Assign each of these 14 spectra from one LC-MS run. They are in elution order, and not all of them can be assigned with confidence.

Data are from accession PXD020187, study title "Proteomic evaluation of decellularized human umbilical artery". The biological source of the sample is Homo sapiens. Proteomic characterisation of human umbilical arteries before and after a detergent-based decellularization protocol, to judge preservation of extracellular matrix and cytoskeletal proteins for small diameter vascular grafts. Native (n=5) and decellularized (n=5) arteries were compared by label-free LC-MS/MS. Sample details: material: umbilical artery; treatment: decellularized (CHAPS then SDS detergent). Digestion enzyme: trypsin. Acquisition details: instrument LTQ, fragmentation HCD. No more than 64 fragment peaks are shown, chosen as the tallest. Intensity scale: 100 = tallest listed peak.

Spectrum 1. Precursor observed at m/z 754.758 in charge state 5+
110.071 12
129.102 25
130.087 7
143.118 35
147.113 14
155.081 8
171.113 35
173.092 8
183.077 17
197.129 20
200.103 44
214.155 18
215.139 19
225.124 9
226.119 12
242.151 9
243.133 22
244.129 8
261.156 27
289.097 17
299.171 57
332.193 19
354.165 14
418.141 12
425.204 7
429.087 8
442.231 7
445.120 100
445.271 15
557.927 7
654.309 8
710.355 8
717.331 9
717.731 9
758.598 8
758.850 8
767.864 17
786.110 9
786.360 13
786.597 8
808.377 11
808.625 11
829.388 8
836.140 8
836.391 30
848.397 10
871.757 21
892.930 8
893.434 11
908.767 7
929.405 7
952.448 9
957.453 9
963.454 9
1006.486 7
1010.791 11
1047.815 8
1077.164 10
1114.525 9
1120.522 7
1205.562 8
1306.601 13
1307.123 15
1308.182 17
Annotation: 110.071 = Imm-H, 129.102 = y1-H2O, 130.087 = y1-NH3, 143.118 = a2, 147.113 = y1, 171.113 = b2, 197.129 = internal-IT-H2O, 200.103 = internal-AQ, 214.155 = internal-QL-CO, 215.139 = internal-IT, 225.124 = internal-LE-H2O, 242.151 = internal-QL, 243.133 = internal-LE, 244.129 = y2-NH3, 261.156 = y2, 289.097 = internal-QC[+57.0215], 299.171 = b3, 332.193 = y3, 418.141 = internal-C[+57.0215]QE, 442.231 = internal-AQLE, 445.271 = y4, 557.927 = y14^3+, 710.355 = y12^2+, 758.850 = y13-H2O^2+, 767.864 = y13^2+, 829.388 = b14^2+, 836.391 = y14^2+, 848.397 = y7, 871.757 = y22^3+, 892.930 = y15^2+, 893.434 = y15^2+ 13C, 957.453 = y24^3+, 1006.486 = y17^2+, 1010.791 = y25^3+, 1077.164 = y27^3+, 1114.525 = y19^2+, 1205.562 = y10, 1306.601 = y11, 1307.123 = y22^2+
Best hit: VAQLEAQC[+57.0215]QEPC[+57.0215]KDTVQIHDITGK[+57.0215]DC[+57.0215]QDIANK
Match confidence: more likely than not, 70%
Neutral mass: 3768.754 Da

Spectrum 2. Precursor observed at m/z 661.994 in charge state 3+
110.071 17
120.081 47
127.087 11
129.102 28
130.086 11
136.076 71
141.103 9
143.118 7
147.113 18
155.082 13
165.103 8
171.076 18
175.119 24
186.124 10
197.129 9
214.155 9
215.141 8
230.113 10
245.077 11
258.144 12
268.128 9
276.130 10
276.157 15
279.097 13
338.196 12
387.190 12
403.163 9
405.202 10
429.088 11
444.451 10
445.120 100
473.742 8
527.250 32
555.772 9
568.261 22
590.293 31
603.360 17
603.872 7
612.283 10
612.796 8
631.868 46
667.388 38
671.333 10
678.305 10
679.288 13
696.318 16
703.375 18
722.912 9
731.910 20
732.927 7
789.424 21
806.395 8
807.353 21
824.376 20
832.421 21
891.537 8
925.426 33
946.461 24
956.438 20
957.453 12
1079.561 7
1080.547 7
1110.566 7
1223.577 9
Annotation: 120.081 = Imm-F, 129.102 = y1-H2O, 130.086 = y1-NH3, 136.076 = Imm-Y, 147.113 = y1, 197.129 = internal-LT-H2O, 215.141 = internal-LT, 230.113 = internal-TQ, 258.144 = y2-H2O, 276.130 = b2, 276.157 = y2, 387.190 = y3-H2O, 405.202 = y3, 568.261 = y4, 590.293 = b4, 678.305 = y5-H2O, 679.288 = y5-NH3, 696.318 = y5, 703.375 = b5, 807.353 = y6-NH3, 824.376 = y6, 832.421 = b6, 925.426 = y7, 946.461 = b7
Best hit: FQK[+57.0215]EIENLTQQYEEK
Match confidence: more likely than not, 70%
Neutral mass: 1982.960 Da

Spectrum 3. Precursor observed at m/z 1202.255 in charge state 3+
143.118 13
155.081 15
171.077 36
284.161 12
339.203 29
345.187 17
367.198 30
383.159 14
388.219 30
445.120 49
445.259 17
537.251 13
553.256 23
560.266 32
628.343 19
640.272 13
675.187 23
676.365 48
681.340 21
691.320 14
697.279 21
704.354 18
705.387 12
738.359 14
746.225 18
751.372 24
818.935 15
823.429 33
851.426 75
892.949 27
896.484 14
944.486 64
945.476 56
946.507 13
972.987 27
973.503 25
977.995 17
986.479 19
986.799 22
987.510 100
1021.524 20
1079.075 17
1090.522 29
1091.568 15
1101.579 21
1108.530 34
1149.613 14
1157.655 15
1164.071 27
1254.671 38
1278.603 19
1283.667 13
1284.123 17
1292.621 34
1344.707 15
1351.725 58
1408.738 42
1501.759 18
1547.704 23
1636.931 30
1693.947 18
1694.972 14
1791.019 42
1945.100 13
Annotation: 143.118 = a2, 284.161 = b3, 367.198 = internal-P[+15.9949]GPV, 383.159 = internal-P[+15.9949]GPD, 388.219 = y4, 537.251 = internal-PPGPMG, 553.256 = internal-P[+15.9949]GPVGE, 560.266 = y6, 676.365 = y14^2+, 823.429 = a9, 851.426 = b9, 944.486 = y20^2+, 972.987 = y21^2+, 973.503 = y21^2+ 13C, 1021.524 = b11, 1164.071 = y25^2+, 1254.671 = y13, 1284.123 = y28-NH3^2+, 1292.621 = y28^2+, 1351.725 = y14, 1408.738 = y15
Best hit: GIP[+15.9949]GPVGEQGLP[+15.9949]GSP[+15.9949]GPDGPPGPMGPP[+15.9949]GLP[+15.9949]GLKGDSGPK
Match confidence: less likely, 25%
Not ruled out: GIP[+15.9949]GPVGEQGLP[+15.9949]GSP[+15.9949]GPDGPPGPMGPPGLP[+15.9949]GLKGDSGP[+15.9949]K (less likely, 10%)
Same sequence; the site is what is uncertain.
Neutral mass: 3603.743 Da

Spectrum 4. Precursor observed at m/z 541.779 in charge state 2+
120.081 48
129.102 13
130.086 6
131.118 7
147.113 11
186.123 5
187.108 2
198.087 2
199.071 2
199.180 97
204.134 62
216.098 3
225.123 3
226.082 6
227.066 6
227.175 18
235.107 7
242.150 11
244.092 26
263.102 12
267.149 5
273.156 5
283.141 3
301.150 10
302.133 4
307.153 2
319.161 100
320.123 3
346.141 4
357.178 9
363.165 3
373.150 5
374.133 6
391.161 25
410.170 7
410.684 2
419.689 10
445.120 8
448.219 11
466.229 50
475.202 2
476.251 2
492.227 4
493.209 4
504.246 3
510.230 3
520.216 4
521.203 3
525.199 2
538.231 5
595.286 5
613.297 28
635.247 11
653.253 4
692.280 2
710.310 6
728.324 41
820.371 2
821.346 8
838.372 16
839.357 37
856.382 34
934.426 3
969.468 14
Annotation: none
Best hit: no peptide assigned
Neutral mass: 1081.543 Da

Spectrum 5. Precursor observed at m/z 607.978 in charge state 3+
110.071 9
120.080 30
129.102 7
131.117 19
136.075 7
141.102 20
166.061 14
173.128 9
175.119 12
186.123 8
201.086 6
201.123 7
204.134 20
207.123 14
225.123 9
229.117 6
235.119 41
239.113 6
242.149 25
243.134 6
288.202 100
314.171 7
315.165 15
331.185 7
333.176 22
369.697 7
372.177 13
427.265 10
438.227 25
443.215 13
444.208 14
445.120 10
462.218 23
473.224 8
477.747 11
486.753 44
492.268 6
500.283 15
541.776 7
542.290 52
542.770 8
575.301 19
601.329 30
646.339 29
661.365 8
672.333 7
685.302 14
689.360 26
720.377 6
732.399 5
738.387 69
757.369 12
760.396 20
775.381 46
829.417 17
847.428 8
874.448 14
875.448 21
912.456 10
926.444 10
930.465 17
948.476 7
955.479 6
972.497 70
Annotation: 120.080 = Imm-F, 129.102 = y1-H2O, 141.102 = b2-H2O^2+, 186.123 = y2-H2O, 204.134 = y2, 314.171 = internal-EAL, 315.165 = y3-H2O, 333.176 = y3, 372.177 = internal-LEE, 427.265 = b3, 443.215 = internal-EALE, 444.208 = y4-H2O, 462.218 = y4, 542.290 = b4, 575.301 = y5, 646.339 = y6, 661.365 = a5, 672.333 = b5-NH3, 689.360 = b5, 732.399 = a6, 757.369 = y7-H2O, 760.396 = b6, 775.381 = y7, 829.417 = b7-H2O, 847.428 = b7, 874.448 = y8, 930.465 = b8-H2O, 948.476 = b8
Best hit: K[+57.0215]LQDFASTVEALEEGK
Match confidence: more likely than not, 75%
Neutral mass: 1820.912 Da

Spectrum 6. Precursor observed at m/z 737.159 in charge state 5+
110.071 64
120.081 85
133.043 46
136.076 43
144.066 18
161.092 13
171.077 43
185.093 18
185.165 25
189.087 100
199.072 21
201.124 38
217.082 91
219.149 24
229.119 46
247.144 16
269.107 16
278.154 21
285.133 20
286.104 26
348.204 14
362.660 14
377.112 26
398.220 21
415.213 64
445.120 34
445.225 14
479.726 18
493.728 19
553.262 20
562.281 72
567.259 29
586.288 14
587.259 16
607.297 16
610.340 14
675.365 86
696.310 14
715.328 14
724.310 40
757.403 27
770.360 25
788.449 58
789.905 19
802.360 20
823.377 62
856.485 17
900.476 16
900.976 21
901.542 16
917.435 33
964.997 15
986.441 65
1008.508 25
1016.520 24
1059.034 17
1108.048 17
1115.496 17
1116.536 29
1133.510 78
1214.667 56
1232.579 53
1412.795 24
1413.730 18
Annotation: 110.071 = Imm-H, 120.081 = Imm-F, 133.043 = Imm-C(cam), 136.076 = Imm-Y, 185.093 = internal-SP, 189.087 = a2, 199.072 = b2-H2O, 201.124 = internal-VT, 217.082 = b2, 219.149 = internal-FV-CO, 229.119 = internal-LD, 247.144 = internal-FV, 269.107 = internal-HM, 278.154 = y2, 285.133 = internal-FH, 348.204 = internal-PIH, 362.660 = b6^2+, 377.112 = b3, 398.220 = internal-LFH, 415.213 = y3, 493.728 = b8^2+, 562.281 = y4, 567.259 = b9^2+, 610.340 = internal-PIHVY, 675.365 = y5, 696.310 = a6, 724.310 = b6, 757.403 = internal-PIHVYF, 788.449 = y6, 823.377 = b7, 901.542 = y7, 986.441 = b8, 1008.508 = y17-H2O^2+, 1115.496 = b9-H2O, 1133.510 = b9, 1214.667 = y10, 1232.579 = b10
Best hit: TDC[+57.0215]PIHVYFVLDTSESVTM[+57.0215]QSPTDILLFHMK
Match confidence: less likely, 35%
Not ruled out: TDC[+57.0215]PIHVYFVLD[+57.0215]TSESVTMQSPTDILLFHMK (less likely, 20%); TDC[+57.0215]PIHVYFVLDTSE[+57.0215]SVTMQSPTDILLFHMK (less likely, 15%)
Same sequence; the site is what is uncertain.
Neutral mass: 3680.759 Da

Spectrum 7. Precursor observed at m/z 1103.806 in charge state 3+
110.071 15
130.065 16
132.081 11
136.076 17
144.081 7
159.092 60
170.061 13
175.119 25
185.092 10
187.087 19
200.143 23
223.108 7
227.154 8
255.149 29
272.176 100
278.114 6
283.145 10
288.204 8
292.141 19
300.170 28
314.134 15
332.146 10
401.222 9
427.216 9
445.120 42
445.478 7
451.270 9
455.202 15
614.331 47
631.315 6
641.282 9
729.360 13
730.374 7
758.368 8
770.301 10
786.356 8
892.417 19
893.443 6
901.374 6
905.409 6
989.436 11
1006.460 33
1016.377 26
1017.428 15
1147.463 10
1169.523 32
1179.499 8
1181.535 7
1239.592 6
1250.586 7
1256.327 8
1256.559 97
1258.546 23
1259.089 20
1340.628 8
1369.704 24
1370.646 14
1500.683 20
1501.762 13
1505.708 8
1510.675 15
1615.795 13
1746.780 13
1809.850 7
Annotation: 110.071 = Imm-H, 136.076 = Imm-Y, 159.092 = Imm-W, 175.119 = y1, 272.176 = a2, 278.114 = internal-YN, 288.204 = y2, 292.141 = internal-PGH, 300.170 = b2, 314.134 = internal-TTE-H2O, 332.146 = internal-TTE, 401.222 = b3, 451.270 = y3, 455.202 = internal-YPGH, 614.331 = y4, 631.315 = b5, 729.360 = y5, 730.374 = y5 13C, 892.417 = y6, 989.436 = y7-NH3, 1006.460 = y7, 1169.523 = y8, 1256.559 = y9, 1258.546 = y20^2+, 1500.683 = y11, 1746.780 = y13
Best hit: WLTTEYPGHYGEEMDMISYNYDYYIR
Match confidence: almost certain, 99%
Matched intensity: 58%
Backbone bonds with an ion: 15 of 25
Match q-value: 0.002
Protein: Dermatopontin (DPT, Q07507)
Location: 144-169
Organism: Homo sapiens
Neutral mass: 3308.396 Da

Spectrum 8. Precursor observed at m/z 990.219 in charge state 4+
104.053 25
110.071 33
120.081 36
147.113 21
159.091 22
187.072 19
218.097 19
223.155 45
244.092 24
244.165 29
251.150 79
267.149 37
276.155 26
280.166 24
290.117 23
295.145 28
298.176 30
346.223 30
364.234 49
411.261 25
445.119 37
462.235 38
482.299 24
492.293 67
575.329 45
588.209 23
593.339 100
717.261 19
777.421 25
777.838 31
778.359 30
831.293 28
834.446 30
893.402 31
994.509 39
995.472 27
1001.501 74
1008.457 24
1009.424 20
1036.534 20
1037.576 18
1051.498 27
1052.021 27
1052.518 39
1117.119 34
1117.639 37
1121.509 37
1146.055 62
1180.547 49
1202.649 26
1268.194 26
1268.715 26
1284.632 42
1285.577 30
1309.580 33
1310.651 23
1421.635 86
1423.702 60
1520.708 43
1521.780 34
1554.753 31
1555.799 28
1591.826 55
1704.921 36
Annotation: 104.053 = Imm-M, 110.071 = Imm-H, 147.113 = y1, 159.091 = Imm-W, 187.072 = internal-GE, 223.155 = a2, 244.092 = internal-Q[+0.9840]N, 251.150 = b2, 276.155 = y2, 280.166 = internal-PTV-H2O, 290.117 = internal-GMT, 298.176 = internal-PTV, 346.223 = b3-H2O, 364.234 = b3, 411.261 = internal-PTVI, 462.235 = y3, 482.299 = internal-PTVIA, 492.293 = b4, 575.329 = b5-H2O, 588.209 = internal-PSGC[+57.0215]GE, 593.339 = b5, 777.421 = b7, 777.838 = b14^2+, 834.446 = b8, 893.402 = y7, 1001.501 = y17^2+, 1051.498 = b10, 1052.021 = y18^2+, 1052.518 = y18^2+ 13C, 1121.509 = y9, 1146.055 = y20^2+, 1180.547 = b11, 1309.580 = b12, 1421.635 = y11, 1520.708 = y12
Best hit: HLIQTPSGC[+57.0215]GEQ[+0.9840]NMIGMTPTVIAVHYLDSTDQWEK
Match confidence: about even, 60%
Not ruled out: HLIQTPSGC[+57.0215]GEQN[+0.9840]MIGMTPTVIAVHYLDSTDQWEK (less likely, 30%); HLIQTPSGC[+57.0215]GEQNMIGMTPTVIAVHYLDSTDQWEK via the M+1 peak (less likely, 10%)
Protein: Complement C3 (C3, Q2UVX4)
Location: 1001-1035
Organism: Bos taurus
Neutral mass: 3956.847 Da

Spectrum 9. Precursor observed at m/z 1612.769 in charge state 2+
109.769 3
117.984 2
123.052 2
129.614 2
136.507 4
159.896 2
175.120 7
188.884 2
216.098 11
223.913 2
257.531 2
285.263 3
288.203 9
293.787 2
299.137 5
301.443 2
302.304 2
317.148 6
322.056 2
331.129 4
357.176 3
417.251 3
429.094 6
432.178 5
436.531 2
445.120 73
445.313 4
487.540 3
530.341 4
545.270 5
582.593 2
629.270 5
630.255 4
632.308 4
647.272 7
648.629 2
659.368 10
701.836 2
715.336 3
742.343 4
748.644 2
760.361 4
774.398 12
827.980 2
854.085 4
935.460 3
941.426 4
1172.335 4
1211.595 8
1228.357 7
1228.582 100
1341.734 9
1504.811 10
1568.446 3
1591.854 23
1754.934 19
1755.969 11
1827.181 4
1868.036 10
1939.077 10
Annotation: 175.120 = y1, 216.098 = b2, 288.203 = y2, 299.137 = b3-H2O, 317.148 = b3, 331.129 = internal-SQD, 357.176 = internal-QDL, 417.251 = y3, 432.178 = internal-TSQD, 530.341 = y4, 629.270 = b6-H2O, 630.255 = b6-NH3, 647.272 = b6, 659.368 = y5, 742.343 = b7-H2O, 760.361 = b7, 774.398 = y6, 1211.595 = y10-NH3, 1228.582 = y10
Best hit: SQTSQDLFSYQALYSYIPQNDDELELR via the M+1 peak
Match confidence: highly likely, 90%
Matched intensity: 44%
Backbone bonds with an ion: 11 of 26
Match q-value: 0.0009
Protein: Sorbin and SH3 domain-containing protein 1 (SORBS1, Q9BX66)
Location: 1227-1253
Organism: Homo sapiens
Neutral mass: 3223.523 Da (M+1 peak)

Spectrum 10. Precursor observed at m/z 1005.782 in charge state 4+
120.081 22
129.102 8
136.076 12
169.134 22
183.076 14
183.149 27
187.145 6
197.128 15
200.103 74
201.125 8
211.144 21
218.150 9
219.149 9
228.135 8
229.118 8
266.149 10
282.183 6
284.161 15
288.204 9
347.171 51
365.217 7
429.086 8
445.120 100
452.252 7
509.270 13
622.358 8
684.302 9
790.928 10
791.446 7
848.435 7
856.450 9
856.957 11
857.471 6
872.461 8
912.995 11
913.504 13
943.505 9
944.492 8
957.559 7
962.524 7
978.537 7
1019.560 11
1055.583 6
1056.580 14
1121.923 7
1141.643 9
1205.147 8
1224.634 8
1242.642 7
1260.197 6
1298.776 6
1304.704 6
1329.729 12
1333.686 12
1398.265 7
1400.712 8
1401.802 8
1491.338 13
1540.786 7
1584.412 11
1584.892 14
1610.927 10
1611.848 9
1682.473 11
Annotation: 120.081 = Imm-F, 129.102 = y1-H2O, 136.076 = Imm-Y, 201.125 = y2-NH3, 218.150 = y2, 282.183 = internal-IPA, 509.270 = y4, 622.358 = y5, 790.928 = b15^2+, 856.450 = b16^2+, 856.957 = b16^2+ 13C, 857.471 = b16^2+ 13C2, 872.461 = b8, 912.995 = b17^2+, 913.504 = b17^2+ 13C, 943.505 = b9, 944.492 = b9 13C, 962.524 = b18^2+, 978.537 = y8, 1019.560 = b19^2+, 1056.580 = b10, 1205.147 = b22^2+, 1224.634 = y10-H2O, 1242.642 = y10, 1400.712 = y12
Best hit: RIPADTFAALKNPNAMLVNLEEPLASTYQDILYQAK via the M+1 peak
Match confidence: highly likely, 90%
Matched intensity: 29%
Backbone bonds with an ion: 15 of 35
Protein: Ras GTPase-activating-like protein IQGAP1 (IQGAP1, P46940)
Location: 231-266
Organism: Homo sapiens
Neutral mass: 4019.099 Da (M+1 peak)

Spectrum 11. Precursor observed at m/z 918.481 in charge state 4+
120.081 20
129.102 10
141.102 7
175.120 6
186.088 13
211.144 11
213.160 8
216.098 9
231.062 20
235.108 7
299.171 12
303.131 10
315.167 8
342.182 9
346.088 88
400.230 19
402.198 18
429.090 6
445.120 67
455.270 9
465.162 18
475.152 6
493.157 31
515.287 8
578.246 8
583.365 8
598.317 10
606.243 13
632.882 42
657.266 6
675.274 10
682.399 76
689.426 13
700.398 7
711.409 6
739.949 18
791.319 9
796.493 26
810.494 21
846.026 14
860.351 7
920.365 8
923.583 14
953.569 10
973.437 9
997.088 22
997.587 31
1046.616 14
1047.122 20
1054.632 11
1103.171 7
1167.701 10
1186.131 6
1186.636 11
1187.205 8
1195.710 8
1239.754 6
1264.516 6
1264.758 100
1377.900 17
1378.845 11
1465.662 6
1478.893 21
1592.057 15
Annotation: 120.081 = Imm-F, 175.120 = y1, 186.088 = internal-GQ, 211.144 = internal-LP, 213.160 = internal-IV, 216.098 = internal-SQ, 231.062 = b2, 299.171 = internal-LGQ, 303.131 = internal-SSQ, 315.167 = internal-SQV, 342.182 = internal-PLM, 346.088 = b3, 400.230 = y4, 402.198 = internal-VSSQ, 455.270 = internal-LPLM, 465.162 = a4, 475.152 = b4-H2O, 493.157 = b4, 578.246 = a5, 583.365 = internal-PLMLK, 606.243 = b5, 632.882 = y12^2+, 682.399 = y7, 689.426 = y13^2+, 739.949 = y14^2+, 791.319 = b8, 796.493 = y15^2+, 810.494 = y8, 846.026 = y16^2+, 920.365 = b9, 923.583 = y9, 953.569 = y18^2+, 997.088 = y19^2+, 997.587 = y19^2+ 13C, 1046.616 = y20^2+, 1047.122 = y20^2+ 13C, 1054.632 = y10, 1103.171 = y21^2+, 1167.701 = y11, 1195.710 = y23^2+, 1264.758 = y12, 1478.893 = y14
Best hit: DDDFLGGAEC[+57.0215]SLGQIVSSQVLTLPLMLKPGKPAGR via the M+1 peak
Match confidence: highly likely, 90%
Matched intensity: 77%
Backbone bonds with an ion: 23 of 34
Protein: Copine-1 (CPNE1, Q99829)
Location: 90-124
Organism: Homo sapiens
Neutral mass: 3669.895 Da (M+1 peak)

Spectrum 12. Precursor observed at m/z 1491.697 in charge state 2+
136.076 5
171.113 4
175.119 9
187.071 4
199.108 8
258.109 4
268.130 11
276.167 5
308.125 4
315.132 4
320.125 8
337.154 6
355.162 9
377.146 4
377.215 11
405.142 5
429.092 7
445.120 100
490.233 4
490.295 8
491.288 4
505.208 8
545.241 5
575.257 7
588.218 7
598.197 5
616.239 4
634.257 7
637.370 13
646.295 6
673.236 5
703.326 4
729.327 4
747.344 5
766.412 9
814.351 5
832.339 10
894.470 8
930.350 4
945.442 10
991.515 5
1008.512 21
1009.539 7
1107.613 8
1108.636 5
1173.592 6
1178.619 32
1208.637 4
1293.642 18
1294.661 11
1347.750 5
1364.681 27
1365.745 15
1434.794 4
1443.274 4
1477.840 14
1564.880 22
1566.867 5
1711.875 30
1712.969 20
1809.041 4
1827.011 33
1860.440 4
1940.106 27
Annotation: 136.076 = Imm-Y, 171.113 = a2, 175.119 = y1, 187.071 = internal-GE, 199.108 = b2, 258.109 = internal-QE, 268.130 = b3-H3PO4, 276.167 = y2, 308.125 = internal-SYG, 315.132 = internal-GAGE, 355.162 = b4-H3PO4, 377.215 = y3, 490.295 = y4, 598.197 = b5-H2O, 637.370 = y5, 766.412 = y6, 832.339 = b9-H3PO4, 894.470 = y7, 945.442 = b10-H3PO4, 1008.512 = y8, 1178.619 = y10, 1293.642 = y11, 1294.661 = y11 13C, 1364.681 = y12, 1711.875 = y15
Best hit: TPS[+79.9663]SYGAGELLDFSLADAVNQEFLTTR
Match confidence: more likely than not, 75%
Not ruled out: TPSS[+79.9663]YGAGELLDFSLADAVNQEFLTTR (less likely, 20%)
Same sequence; the site is what is uncertain.
Protein: Desmin (DES, P17661)
Location: 79-105
Organism: Homo sapiens
Neutral mass: 2981.379 Da

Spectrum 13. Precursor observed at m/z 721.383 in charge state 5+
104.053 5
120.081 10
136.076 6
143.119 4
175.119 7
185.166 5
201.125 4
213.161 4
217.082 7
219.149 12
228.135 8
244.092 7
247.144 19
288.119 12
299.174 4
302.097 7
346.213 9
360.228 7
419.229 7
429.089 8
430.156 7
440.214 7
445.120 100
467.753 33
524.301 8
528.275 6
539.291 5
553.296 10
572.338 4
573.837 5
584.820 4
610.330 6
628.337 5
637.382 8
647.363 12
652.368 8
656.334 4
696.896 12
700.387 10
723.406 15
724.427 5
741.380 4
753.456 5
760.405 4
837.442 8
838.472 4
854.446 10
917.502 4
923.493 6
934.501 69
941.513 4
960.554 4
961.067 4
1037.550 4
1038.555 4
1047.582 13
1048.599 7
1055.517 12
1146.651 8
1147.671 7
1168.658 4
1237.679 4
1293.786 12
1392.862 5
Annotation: 104.053 = Imm-M, 120.081 = Imm-F, 175.119 = y1, 185.166 = internal-LV-CO, 201.125 = internal-LS, 213.161 = internal-LV, 217.082 = internal-SE, 219.149 = internal-VF-CO, 228.135 = internal-NL, 244.092 = internal-EN, 247.144 = internal-VF, 288.119 = internal-SEA, 299.174 = internal-AVQ, 302.097 = internal-DAD, 346.213 = internal-VFV, 360.228 = internal-LVF, 419.229 = y6^2+, 430.156 = internal-QDAD, 440.214 = internal-PENV, 467.753 = y7^2+, 524.301 = y8^2+, 539.291 = internal-PENVV, 553.296 = b5, 572.338 = y4, 573.837 = y9^2+, 647.363 = y10^2+, 652.368 = b6, 696.896 = y11^2+, 700.387 = y5, 723.406 = b7, 753.456 = y12^2+, 837.442 = y6, 854.446 = b8, 934.501 = y7, 960.554 = y16^2+, 961.067 = y16^2+ 13C, 1047.582 = y8, 1048.599 = y8 13C, 1055.517 = b10, 1146.651 = y9, 1147.671 = y9 13C
Best hit: LPENVVAMSNLSEAVQDADLLVFVIPHQFIHR via the M+1 peak
Match confidence: highly likely, 85%
Matched intensity: 66%
Backbone bonds with an ion: 16 of 31
Protein: Glycerol-3-phosphate dehydrogenase 1-like protein (GPD1L, Q8N335)
Location: 71-102
Organism: Homo sapiens
Neutral mass: 3601.879 Da (M+1 peak)

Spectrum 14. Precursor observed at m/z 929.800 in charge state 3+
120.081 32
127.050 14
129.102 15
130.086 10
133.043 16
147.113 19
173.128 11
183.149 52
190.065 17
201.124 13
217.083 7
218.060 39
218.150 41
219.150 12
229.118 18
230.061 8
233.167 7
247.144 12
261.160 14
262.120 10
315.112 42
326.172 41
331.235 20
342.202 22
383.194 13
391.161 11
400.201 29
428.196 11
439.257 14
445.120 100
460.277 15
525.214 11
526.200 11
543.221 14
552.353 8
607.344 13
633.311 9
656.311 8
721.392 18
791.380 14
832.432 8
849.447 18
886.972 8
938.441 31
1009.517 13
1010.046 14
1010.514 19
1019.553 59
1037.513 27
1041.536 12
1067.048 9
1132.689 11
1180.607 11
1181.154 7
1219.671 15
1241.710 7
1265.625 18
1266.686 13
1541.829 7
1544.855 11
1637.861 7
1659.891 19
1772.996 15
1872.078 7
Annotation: none
Best hit: not identified
Neutral mass: 2786.378 Da